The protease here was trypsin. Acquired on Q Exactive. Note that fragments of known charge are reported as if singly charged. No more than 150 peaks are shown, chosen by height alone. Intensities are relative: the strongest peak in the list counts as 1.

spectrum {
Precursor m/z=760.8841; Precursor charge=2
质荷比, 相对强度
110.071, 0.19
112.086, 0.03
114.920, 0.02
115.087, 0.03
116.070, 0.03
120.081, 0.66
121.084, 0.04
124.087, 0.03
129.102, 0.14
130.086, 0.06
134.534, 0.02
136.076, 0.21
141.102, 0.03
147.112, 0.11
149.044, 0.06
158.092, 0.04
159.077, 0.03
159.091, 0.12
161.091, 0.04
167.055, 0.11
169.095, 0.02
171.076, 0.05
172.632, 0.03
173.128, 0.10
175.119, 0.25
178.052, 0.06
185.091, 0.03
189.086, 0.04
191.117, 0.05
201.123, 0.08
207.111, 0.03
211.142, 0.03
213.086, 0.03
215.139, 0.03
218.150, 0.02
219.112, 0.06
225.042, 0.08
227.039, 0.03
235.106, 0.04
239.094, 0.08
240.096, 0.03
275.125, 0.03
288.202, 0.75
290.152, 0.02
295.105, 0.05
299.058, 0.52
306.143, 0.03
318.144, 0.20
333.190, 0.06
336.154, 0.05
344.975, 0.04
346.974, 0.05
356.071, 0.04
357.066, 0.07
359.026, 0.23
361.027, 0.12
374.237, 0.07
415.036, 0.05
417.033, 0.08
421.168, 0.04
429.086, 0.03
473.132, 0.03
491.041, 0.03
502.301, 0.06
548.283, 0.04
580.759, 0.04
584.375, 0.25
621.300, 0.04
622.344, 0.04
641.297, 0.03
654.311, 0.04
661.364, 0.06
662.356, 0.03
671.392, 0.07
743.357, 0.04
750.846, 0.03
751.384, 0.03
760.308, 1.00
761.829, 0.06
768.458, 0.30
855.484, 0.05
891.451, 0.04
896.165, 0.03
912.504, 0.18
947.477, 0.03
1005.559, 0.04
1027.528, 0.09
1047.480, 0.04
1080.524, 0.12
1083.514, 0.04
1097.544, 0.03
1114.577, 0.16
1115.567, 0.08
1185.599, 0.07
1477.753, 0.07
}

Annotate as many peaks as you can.
ion	m/z
y1	147.11
y4	374.24
y6	584.38
y8	768.46
y9	855.48
y10	912.50
y11	1027.53
y12	1114.58
y13	1185.60
b2	189.09
b3	336.15
y1-18	129.10
y1-17	130.09
y12-17	1097.54
b2-18	171.08
b3-18	318.14
a2	161.09
int. SFA	306.14
int. FASD	421.17
imm F	120.08
imm F+i	121.08

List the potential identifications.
{"TSFASDGSPSPLGGLK": "confident, 99%"}